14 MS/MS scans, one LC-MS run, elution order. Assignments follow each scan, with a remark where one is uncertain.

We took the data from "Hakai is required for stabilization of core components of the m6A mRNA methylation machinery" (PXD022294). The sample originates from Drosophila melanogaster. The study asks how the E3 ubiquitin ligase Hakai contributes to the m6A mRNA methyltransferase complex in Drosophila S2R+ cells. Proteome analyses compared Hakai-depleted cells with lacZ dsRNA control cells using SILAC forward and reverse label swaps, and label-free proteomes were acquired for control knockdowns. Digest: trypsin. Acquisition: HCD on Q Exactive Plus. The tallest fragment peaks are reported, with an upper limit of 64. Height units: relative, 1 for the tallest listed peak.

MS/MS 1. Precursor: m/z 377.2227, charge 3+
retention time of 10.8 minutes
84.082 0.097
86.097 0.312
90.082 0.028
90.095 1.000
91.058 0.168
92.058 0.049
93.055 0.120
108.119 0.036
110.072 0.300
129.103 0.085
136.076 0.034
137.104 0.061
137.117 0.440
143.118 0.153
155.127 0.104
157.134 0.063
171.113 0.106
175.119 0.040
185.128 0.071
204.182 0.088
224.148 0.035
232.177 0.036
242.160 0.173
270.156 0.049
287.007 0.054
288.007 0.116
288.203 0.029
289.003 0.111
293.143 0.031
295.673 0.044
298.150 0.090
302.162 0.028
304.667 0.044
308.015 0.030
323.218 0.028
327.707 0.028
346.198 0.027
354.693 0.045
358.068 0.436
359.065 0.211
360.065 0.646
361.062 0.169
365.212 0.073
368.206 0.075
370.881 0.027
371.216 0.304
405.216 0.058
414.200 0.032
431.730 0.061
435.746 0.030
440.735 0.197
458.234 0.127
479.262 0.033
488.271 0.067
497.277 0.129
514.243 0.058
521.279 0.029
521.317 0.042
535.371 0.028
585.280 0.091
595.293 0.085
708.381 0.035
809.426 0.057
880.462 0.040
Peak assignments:
137.117 → y1-H2O
86.097 → imm(L/I)
371.216 → precursor-H2O+++
110.072 → imm(H)
440.735 → y8++
242.160 → y2
497.277 → y9++
458.234 → y4
155.127 → y1
298.150 → y5++
595.293 → y5
488.271 → b9++
431.730 → y8-H2O++
405.216 → y7++
809.426 → y7
354.693 → y6++
880.462 → y8
224.148 → y2-H2O
708.381 → y6
479.262 → b9-H2O++
435.746 → b8-H2O++
535.371 → b5
Ranking: {"K(+8)IATLHSESK(+8)": "confident, 99%"}
PTMs: a heavy SILAC label on K1 and a heavy SILAC label on K10
Error: -1.0 ppm
Explained intensity: 37%
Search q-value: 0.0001
Species: Drosophila melanogaster
Precursor neutral mass: 1128.646 Da
Stretches of unproven order: S7-E8

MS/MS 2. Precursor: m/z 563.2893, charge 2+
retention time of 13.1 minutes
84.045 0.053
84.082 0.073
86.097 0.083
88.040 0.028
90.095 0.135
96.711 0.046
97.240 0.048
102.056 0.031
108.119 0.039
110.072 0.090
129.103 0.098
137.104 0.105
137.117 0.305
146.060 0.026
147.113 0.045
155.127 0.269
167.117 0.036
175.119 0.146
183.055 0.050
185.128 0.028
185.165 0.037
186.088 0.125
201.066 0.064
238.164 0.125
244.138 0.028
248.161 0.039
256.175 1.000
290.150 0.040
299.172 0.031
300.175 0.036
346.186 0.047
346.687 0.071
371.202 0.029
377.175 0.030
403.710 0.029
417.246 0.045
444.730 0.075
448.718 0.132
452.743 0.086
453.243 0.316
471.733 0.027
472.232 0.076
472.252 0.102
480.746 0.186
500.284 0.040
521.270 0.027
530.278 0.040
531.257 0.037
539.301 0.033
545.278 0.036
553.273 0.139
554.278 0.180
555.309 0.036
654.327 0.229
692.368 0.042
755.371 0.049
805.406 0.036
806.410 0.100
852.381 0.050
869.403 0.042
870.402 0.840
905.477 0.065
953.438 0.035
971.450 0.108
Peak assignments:
256.175 → y2
870.402 → b7
137.117 → y1-H2O
155.127 → y1
654.327 → b5
554.278 → precursor-H2O++
238.164 → y2-H2O
971.450 → b8
472.252 → y4
86.097 → imm(L/I)
84.045 → imm(Q-NH3)
755.371 → b6
953.438 → b8-H2O
539.301 → b4
371.202 → y3
88.040 → imm(D)
Ranking: {"R(+10)IMQDTDTK(+8)": "confident, 99%"}
PTMs: a heavy SILAC label on R1 and a heavy SILAC label on K9
Error: +2.3 ppm
Explained intensity: 52%
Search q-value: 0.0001
Species: Drosophila melanogaster
Precursor neutral mass: 1124.564 Da
Stretches of unproven order: R1-Q4

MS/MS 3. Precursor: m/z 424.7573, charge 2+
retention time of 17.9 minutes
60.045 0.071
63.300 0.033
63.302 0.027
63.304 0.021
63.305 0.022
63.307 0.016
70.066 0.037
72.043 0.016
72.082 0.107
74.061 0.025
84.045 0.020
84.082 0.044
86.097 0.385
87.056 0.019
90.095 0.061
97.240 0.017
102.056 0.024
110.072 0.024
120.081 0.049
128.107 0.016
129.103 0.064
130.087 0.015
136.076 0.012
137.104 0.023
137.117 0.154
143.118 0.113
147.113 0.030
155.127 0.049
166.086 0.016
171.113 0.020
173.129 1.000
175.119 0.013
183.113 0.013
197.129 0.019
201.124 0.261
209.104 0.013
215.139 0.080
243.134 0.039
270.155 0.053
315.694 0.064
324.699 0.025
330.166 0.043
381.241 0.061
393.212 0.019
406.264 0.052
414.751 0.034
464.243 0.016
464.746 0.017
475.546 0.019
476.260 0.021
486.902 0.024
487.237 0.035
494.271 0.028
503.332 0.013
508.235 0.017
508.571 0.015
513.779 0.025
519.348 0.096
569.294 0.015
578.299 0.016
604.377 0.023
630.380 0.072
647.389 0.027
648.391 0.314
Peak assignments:
173.129 → a2
86.097 → imm(L/I)
648.391 → y5
201.124 → b2
137.117 → y1-H2O
519.348 → y4
215.139 → int(IE-CO)
630.380 → y5-H2O
60.045 → a1
315.694 → y5-H2O++
381.241 → y6++
270.155 → y2
406.264 → y3
155.127 → y1
330.166 → b3
243.134 → int(IE)
494.271 → int(ELK(+8)D)
324.699 → y5++
102.056 → imm(E)
84.045 → imm(E-H2O)
183.113 → b2-H2O
Ranking: {"SIELK(+8)DK(+8)": "confident, 99%"}
PTMs: a heavy SILAC label on K5 and a heavy SILAC label on K7
Error: +1.7 ppm
Explained intensity: 71%
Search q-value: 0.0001
Species: Drosophila melanogaster
Precursor neutral mass: 847.500 Da
Stretches of unproven order: none

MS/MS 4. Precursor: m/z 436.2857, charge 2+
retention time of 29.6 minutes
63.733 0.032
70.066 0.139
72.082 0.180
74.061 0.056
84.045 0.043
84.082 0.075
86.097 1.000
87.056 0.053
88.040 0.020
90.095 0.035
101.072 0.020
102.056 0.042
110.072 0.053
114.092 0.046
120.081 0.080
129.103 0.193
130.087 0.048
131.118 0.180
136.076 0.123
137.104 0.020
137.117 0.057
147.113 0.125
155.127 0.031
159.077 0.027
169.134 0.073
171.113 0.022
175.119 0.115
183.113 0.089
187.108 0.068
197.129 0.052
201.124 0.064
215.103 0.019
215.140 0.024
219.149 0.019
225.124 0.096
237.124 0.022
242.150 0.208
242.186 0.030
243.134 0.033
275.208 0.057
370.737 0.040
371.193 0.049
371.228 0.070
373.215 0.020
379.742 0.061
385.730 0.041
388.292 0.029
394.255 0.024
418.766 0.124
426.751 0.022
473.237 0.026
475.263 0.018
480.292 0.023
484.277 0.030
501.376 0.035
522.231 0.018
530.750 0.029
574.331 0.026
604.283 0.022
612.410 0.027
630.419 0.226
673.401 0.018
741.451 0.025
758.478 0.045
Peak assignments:
86.097 → imm(L/I)
630.419 → y5
242.150 → b2
129.103 → y1-H2O
147.113 → y1
225.124 → b2-NH3
84.082 → imm(K-NH3)
371.228 → y6-NH3++
379.742 → y6++
275.208 → y2
371.193 → b3
130.087 → y1-NH3
758.478 → y6
84.045 → imm(E-H2O)
102.056 → imm(E)
370.737 → y6-H2O++
501.376 → y4
243.134 → int(EL)
242.186 → int(LK)
484.277 → b4
388.292 → y3
612.410 → y5-H2O
741.451 → y6-NH3
215.140 → int(EL-CO)
101.072 → imm(Q)
Ranking: {"LQELLKK": "fairly confident, 90%"}
PTMs: none
Error: +3.4 ppm
Explained intensity: 56%
Precursor neutral mass: 870.557 Da
Stretches of unproven order: none

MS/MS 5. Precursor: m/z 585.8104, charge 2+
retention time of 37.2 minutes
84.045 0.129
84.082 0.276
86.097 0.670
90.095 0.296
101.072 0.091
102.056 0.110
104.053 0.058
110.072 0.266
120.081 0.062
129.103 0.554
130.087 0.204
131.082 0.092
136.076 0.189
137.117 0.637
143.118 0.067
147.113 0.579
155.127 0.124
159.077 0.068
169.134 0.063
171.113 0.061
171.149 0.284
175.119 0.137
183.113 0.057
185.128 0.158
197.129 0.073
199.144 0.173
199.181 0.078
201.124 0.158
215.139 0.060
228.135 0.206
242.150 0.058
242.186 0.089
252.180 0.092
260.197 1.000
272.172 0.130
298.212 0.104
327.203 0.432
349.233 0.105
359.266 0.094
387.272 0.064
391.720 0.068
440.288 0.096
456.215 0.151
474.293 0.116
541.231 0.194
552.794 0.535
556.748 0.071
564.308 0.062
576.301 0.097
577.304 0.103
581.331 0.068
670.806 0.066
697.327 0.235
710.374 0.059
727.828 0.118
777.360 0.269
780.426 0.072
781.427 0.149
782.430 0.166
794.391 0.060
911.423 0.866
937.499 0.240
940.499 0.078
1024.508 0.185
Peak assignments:
260.197 → y2
911.423 → b8
86.097 → imm(L/I)
147.113 → y1
129.103 → y1-H2O
84.082 → imm(K-NH3)
697.327 → b6
130.087 → y1-NH3
1024.508 → b9
456.215 → b8++
84.045 → imm(E-H2O)
474.293 → y4
102.056 → imm(E)
242.186 → y2-H2O
Ranking: {"(+26)-VNRGEDVDLK": "doubtful, 30%"}
Precursor neutral mass: 1169.606 Da

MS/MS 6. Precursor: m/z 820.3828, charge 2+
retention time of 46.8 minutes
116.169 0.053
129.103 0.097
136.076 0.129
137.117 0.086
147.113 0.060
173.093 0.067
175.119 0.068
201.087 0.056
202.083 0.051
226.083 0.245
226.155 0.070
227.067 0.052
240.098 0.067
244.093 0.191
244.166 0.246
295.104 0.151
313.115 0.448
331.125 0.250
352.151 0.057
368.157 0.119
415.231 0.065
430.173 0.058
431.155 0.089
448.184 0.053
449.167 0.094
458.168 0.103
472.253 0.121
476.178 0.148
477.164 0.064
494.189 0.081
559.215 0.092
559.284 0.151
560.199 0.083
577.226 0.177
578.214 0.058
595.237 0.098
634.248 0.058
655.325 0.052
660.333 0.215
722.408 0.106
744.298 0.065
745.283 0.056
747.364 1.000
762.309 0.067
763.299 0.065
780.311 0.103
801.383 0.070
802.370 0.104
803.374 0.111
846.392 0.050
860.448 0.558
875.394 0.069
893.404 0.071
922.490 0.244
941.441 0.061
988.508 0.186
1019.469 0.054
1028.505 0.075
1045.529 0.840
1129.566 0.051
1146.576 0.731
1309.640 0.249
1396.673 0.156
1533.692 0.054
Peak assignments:
747.364 → y8
1045.529 → y11
1146.576 → y12
860.448 → y9
313.115 → b3-H2O
331.125 → b3
1309.640 → y13
244.166 → y2
226.083 → b2-H2O
660.333 → y7
244.093 → b2
988.508 → y10
577.226 → b5-H2O
1396.673 → y14
559.284 → y6
476.178 → b4-H2O
136.076 → imm(Y)
472.253 → y5
780.311 → b7
595.237 → b5
129.103 → y1-H2O
494.189 → b4
1028.505 → y11-NH3
893.404 → b8
226.155 → y2-H2O
875.394 → b8-H2O
762.309 → b7-H2O
415.231 → y4
477.164 → b4-NH3
147.113 → y1
578.214 → b5-NH3
634.248 → b6-H2O
352.151 → int(SYT)
655.325 → y13++
227.067 → b2-NH3
202.083 → int(NS)
Ranking: {"(ac)-SNSYTGQISTSGGNPK": "leaning, 70%"}
Precursor neutral mass: 1638.751 Da

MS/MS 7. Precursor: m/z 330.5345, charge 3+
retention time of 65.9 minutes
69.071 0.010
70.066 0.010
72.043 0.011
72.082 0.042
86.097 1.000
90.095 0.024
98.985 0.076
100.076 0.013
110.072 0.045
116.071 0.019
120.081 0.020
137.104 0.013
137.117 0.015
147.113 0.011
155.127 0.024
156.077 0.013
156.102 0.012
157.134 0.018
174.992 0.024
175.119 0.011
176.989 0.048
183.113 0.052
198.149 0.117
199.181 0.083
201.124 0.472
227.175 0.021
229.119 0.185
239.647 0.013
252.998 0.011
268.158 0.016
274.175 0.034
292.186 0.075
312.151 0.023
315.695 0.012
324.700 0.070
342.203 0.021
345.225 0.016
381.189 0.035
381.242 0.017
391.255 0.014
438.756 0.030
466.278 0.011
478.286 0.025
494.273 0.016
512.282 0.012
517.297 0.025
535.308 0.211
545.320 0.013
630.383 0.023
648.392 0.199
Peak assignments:
86.097 → imm(L/I)
201.124 → a2
535.308 → y5
648.392 → y6
229.119 → b2
199.181 → int(IL-CO)
292.186 → y2
324.700 → y6++
110.072 → imm(H)
72.082 → imm(V)
381.189 → int(GSVH)
274.175 → y2-H2O
438.756 → y8++
517.297 → y5-H2O
478.286 → y4
155.127 → y1
630.383 → y6-H2O
342.203 → b3
227.175 → int(IL)
381.242 → y7++
268.158 → y5++
137.117 → y1-H2O
391.255 → y3
239.647 → y4++
315.695 → y6-H2O++
Ranking: {"LDILGSVHK(+8)": "confident, 99%"}
PTMs: a heavy SILAC label on K9
Error: +2.0 ppm
Explained intensity: 82%
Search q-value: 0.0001
Precursor neutral mass: 988.582 Da
Stretches of unproven order: none

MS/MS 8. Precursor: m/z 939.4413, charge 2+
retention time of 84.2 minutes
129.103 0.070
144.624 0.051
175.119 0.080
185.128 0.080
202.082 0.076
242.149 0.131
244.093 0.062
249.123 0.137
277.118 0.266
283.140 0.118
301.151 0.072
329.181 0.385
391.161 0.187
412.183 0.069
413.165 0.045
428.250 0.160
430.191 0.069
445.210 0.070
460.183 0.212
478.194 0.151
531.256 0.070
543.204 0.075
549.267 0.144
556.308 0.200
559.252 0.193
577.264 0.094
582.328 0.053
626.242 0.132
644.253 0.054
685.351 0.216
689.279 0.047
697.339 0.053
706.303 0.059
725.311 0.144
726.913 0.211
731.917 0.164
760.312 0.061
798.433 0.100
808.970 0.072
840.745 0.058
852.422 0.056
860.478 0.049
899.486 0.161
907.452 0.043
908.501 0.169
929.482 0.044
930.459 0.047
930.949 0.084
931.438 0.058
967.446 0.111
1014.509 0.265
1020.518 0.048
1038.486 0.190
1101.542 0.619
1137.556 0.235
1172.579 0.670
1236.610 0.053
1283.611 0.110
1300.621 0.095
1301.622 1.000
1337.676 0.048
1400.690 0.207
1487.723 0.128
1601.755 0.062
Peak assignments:
1301.622 → y12
1172.579 → y11
1101.542 → y10
329.181 → y3
277.118 → b2
1014.509 → y9
685.351 → y6
460.183 → b4-H2O
1400.690 → y13
556.308 → y5
559.252 → b5-H2O
391.161 → b3
899.486 → y8
428.250 → y4
478.194 → b4
549.267 → a5
249.123 → a2
242.149 → y2
1487.723 → y14
283.140 → int(NSV-H2O)
1283.611 → y12-H2O
798.433 → y7
577.264 → b5
185.128 → y1
202.082 → int(NS)
301.151 → int(NSV)
430.191 → int(ENSV)
1601.755 → y15
244.093 → int(EN)
760.312 → b7-NH3
706.303 → b6
689.279 → b6-NH3
Ranking: {"FENSVEASDTLEQVSGR(+10)": "confident, 99%"}
PTMs: a heavy SILAC label on R17
Error: +0.1 ppm
Explained intensity: 70%
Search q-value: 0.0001
Species: Drosophila melanogaster
Precursor neutral mass: 1876.868 Da
Stretches of unproven order: F1-E2

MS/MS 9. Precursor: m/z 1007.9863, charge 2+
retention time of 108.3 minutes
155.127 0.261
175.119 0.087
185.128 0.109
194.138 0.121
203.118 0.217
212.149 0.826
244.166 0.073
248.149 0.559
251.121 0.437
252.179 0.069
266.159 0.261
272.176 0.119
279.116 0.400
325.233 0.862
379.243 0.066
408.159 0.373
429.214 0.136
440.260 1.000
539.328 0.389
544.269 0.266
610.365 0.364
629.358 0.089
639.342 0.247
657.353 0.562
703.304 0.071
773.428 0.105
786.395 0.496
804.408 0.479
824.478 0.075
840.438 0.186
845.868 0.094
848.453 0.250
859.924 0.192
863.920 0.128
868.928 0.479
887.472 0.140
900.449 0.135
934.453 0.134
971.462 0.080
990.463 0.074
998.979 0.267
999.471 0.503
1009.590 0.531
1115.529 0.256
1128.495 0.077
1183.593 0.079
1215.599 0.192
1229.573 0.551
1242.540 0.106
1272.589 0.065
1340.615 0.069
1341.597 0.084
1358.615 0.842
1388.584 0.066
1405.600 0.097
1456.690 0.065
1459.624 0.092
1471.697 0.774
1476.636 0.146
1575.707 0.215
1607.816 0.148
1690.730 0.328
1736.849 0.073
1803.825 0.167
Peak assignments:
440.260 → y4
325.233 → y3
1358.615 → y11
212.149 → y2
1471.697 → y12
657.353 → b5
248.149 → int(EK(+8)-H2O)
1229.573 → y10
999.471 → precursor-NH3++
786.395 → b6
868.928 → y14++
804.408 → y13++
251.121 → a2
279.116 → b2
539.328 → y5
408.159 → b3
610.365 → y6
1690.730 → b13
998.979 → precursor-H2O++
544.269 → b4
155.127 → y1
266.159 → int(EK(+8))
1115.529 → y9
639.342 → b5-H2O
1575.707 → b12
859.924 → y14-H2O++
1803.825 → b14
1607.816 → y13
1476.636 → b11
887.472 → y8
934.453 → y15++
194.138 → y2-H2O
1242.540 → b9
773.428 → y7
1405.600 → b10
845.868 → b13++
1459.624 → b11-NH3
629.358 → a5
1341.597 → y11-NH3
1128.495 → b8
1736.849 → y14
703.304 → b10++
1340.615 → y11-H2O
1388.584 → b10-NH3
379.243 → int(EK(+8)L)
Ranking: {"FMEK(+8)LENC(nem)NYAVDLGK(+8)": "confident, 99%"}
PTMs: a heavy SILAC label on K4, N-ethylmaleimide on C8 and a heavy SILAC label on K16
Error: +3.5 ppm
Explained intensity: 84%
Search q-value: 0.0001
Precursor neutral mass: 2013.958 Da
Stretches of unproven order: none

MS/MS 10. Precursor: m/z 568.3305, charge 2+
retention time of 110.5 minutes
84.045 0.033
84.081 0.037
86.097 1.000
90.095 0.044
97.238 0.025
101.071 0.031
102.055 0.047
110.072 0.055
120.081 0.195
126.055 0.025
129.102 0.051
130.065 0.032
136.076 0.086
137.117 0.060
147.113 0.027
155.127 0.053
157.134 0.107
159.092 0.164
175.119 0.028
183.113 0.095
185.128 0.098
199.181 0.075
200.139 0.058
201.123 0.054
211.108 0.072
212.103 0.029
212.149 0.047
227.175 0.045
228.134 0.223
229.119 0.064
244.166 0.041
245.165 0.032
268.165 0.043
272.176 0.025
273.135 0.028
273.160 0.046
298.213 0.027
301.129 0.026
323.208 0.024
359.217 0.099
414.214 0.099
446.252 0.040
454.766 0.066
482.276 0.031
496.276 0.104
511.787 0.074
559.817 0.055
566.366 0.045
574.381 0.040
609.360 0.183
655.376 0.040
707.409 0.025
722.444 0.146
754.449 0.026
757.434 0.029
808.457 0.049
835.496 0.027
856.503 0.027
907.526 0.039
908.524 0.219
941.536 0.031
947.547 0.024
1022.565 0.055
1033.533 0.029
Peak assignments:
86.097 → imm(L/I)
228.134 → b2
908.524 → y7
120.081 → imm(F)
609.360 → y5
159.092 → imm(W)
722.444 → y6
496.276 → y4
414.214 → b3
359.217 → y3
199.181 → int(IL-CO)
511.787 → y8++
211.108 → b2-NH3
454.766 → y7++
137.117 → y1-H2O
200.139 → a2
110.072 → imm(H)
559.817 → precursor-NH3++
1022.565 → y8
155.127 → y1
212.149 → y2
227.175 → int(IL)
446.252 → y7-NH3++
273.135 → int(NW-CO)
301.129 → int(NW)
Ranking: {"LNWILHFGK(+8)": "confident, 99%"}
PTMs: a heavy SILAC label on K9
Error: +3.1 ppm
Explained intensity: 67%
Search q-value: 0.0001
Species: Drosophila melanogaster
Precursor neutral mass: 1134.646 Da
Stretches of unproven order: none

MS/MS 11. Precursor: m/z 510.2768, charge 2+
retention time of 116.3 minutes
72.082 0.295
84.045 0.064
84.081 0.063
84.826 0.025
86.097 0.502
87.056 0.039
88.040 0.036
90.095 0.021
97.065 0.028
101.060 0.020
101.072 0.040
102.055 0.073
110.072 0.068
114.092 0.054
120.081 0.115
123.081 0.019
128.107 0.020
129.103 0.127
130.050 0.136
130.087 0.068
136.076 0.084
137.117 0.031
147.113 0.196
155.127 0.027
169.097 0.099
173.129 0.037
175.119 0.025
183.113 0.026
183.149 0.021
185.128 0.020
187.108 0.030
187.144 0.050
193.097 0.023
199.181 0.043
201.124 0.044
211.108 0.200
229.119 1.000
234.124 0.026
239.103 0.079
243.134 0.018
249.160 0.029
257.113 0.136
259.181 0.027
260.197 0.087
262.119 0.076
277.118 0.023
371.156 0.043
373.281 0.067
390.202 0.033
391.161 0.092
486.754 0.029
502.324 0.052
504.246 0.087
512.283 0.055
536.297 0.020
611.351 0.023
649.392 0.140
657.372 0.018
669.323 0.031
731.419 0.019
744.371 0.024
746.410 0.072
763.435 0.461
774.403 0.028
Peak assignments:
229.119 → a2
86.097 → imm(L/I)
763.435 → y6
72.082 → imm(V)
147.113 → y1
649.392 → y5
130.050 → a1
257.113 → b2
129.103 → y1-H2O
120.081 → imm(F)
391.161 → int(NFE)
260.197 → y2
504.246 → int(NFEL)
239.103 → b2-H2O
262.119 → int(NF)
102.055 → imm(E)
746.410 → y6-NH3
130.087 → y1-NH3
373.281 → y3
84.045 → imm(E-H2O)
84.081 → imm(K-NH3)
502.324 → y4
371.156 → b3
87.056 → imm(N)
88.040 → imm(D)
390.202 → int(FEL)
234.124 → int(NF-CO)
277.118 → int(FE)
243.134 → int(EL)
Ranking: {"(ac)-DVNFELIK": "leaning, 70%"}
Precursor neutral mass: 1018.539 Da

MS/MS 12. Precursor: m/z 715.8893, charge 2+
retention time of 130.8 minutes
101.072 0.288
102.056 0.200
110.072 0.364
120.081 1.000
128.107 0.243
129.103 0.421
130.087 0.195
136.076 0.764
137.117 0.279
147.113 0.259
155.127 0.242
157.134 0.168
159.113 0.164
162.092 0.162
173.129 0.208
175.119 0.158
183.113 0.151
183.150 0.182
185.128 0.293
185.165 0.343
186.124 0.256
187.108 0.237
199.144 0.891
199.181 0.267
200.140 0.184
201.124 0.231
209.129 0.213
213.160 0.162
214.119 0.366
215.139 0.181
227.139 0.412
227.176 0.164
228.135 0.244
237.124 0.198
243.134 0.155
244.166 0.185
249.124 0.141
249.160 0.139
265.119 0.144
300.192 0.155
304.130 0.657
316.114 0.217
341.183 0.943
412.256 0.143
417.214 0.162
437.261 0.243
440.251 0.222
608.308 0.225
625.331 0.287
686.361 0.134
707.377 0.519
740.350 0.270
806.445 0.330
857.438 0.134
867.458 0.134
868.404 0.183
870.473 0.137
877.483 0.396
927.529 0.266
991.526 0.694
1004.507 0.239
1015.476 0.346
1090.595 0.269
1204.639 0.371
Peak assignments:
341.183 → b3
199.144 → a2
991.526 → y9
707.377 → y6
129.103 → y1-H2O
227.139 → b2
877.483 → y8
1204.639 → y11
806.445 → y7
625.331 → b6
1090.595 → y10
927.529 → y9-CH4SO
147.113 → y1
608.308 → y5
440.251 → b4
209.129 → b2-H2O
130.087 → y1-NH3
412.256 → a4
Ranking: {"(ac)-AINVNAVVNSLM(ox)K": "fairly confident, 85%"}
PTMs: acetylation on the N-terminus and oxidation on M12
Error: +2.9 ppm
Explained intensity: 38%
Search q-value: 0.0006
Species: Drosophila melanogaster
Precursor neutral mass: 1429.764 Da
Stretches of unproven order: A1-I2, N9-M12

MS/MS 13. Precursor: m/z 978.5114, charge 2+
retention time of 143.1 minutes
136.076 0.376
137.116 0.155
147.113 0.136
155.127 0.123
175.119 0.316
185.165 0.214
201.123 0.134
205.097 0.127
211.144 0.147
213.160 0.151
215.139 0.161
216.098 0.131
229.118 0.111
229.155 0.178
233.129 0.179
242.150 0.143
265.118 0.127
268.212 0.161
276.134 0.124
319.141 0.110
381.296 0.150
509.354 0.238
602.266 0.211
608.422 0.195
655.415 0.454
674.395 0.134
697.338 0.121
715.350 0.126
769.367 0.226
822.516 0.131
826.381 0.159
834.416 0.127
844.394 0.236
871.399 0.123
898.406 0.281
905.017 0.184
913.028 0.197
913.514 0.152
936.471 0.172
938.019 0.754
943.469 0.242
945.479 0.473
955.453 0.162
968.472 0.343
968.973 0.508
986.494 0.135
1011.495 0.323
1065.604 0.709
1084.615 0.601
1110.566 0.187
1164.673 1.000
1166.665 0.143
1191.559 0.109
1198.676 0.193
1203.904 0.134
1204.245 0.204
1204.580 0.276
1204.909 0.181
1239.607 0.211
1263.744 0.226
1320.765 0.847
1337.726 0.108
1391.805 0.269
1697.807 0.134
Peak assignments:
1084.615 → y10
655.415 → y6
136.076 → imm(Y)
968.472 → b8
1198.676 → y11
147.113 → y1
871.399 → b7
Ranking: {"VYFM(ox)SLNPNAFPGLLQK as its M+1 isotope": "tentative, 40%"}
Precursor neutral mass: 1955.008 Da (M+1 peak)

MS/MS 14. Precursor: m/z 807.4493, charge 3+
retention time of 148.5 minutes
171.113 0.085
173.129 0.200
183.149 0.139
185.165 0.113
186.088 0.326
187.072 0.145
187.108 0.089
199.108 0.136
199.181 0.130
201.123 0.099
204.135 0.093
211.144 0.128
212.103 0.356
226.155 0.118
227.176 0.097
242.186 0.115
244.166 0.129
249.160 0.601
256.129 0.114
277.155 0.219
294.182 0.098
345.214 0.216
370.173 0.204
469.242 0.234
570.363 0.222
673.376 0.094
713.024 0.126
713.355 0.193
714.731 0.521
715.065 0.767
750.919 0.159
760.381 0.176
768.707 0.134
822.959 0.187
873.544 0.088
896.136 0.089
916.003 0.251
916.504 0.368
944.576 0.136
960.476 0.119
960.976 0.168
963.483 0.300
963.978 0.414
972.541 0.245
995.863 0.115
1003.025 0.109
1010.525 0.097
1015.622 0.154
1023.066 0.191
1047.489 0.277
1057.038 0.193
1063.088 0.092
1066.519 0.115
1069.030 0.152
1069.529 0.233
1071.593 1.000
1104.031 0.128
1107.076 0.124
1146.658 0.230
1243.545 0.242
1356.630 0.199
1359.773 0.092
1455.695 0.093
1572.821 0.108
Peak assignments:
1071.593 → y17++
715.065 → y17+++ isotope
249.160 → a2
714.731 → y17+++
916.504 → y14++ isotope
916.003 → y14++
972.541 → y15++
570.363 → y5
277.155 → b2
345.214 → y3
1023.066 → y16++
822.959 → y13++
673.376 → y11++
1063.088 → y17-NH3++
Ranking: {"IYPTLWWLYRDDLLPKPTK as its M+2 isotope": "fairly confident, 85%", "IYPTLWWLYRDDLLPKTPK as its M+2 isotope": "doubtful, 5%"}
PTMs: none
Explained intensity: 39%
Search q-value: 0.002
Species: Drosophila melanogaster
Precursor neutral mass: 2419.326 Da (M+2 peak)
Stretches of unproven order: I1-Y2, W7-L8, Y9-L14, P15-K16, P17-K19